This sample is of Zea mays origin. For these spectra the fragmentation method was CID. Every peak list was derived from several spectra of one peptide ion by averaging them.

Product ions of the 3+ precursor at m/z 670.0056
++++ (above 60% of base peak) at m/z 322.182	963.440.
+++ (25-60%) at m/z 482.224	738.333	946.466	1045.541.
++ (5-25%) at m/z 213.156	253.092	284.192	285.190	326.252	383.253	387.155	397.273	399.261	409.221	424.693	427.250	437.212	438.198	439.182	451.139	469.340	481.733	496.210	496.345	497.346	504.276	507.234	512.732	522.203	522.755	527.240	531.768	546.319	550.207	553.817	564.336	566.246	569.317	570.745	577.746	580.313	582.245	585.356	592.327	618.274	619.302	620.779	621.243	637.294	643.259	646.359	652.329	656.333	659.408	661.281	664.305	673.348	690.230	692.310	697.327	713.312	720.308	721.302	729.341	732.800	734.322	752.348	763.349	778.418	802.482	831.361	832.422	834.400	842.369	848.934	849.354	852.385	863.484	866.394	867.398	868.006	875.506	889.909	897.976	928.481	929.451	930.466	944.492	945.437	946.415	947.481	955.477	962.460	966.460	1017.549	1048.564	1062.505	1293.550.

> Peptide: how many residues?
Residue count: 18.

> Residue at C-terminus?
The residue is arginine (R).

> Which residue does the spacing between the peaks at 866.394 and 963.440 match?
The two peaks differ by 97.046; this matches proline (P), residue mass 97.053.

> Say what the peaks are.
322.18 is y2, 437.21 is y3, 566.25 is y4, 637.29 is y5, 738.33 is y6, 866.39 is y7, 963.44 is y8, 482.22 is y8++, 1062.51 is y9, 531.77 is y9++, 213.16 is b2, 383.25 is b4, 496.35 is b5, 659.41 is b6, 946.47 is b9, 1045.54 is b10, 720.31 is y6-H2O, 721.30 is y6-NH3, 849.35 is y7-NH3, 424.69 is y7-H2O++, 945.44 is y8-H2O, 946.42 is y8-NH3, 522.76 is y9-H2O++, 889.91 is y16-NH3++, 928.48 is b9-H2O, 1017.55 is a10, 664.31 is parent-NH3+++, 284.19 is int. IGL, 451.14 is int. YGDD, 527.24 is int. PQTAE, 947.48 is b9 13C

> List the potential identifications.
IVIGLYGDDVPQTAEN(+0.98)FR
ID confidence: 99%

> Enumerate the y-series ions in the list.
y2, y3, y4, y5, y6, y7, y8 and y9.

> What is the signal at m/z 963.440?
Peak m/z 963.440 -> y8: the last 8 residues (PQTAENFR), charge 1+.

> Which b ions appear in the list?
b2, b4, b5, b6, b9 and b10.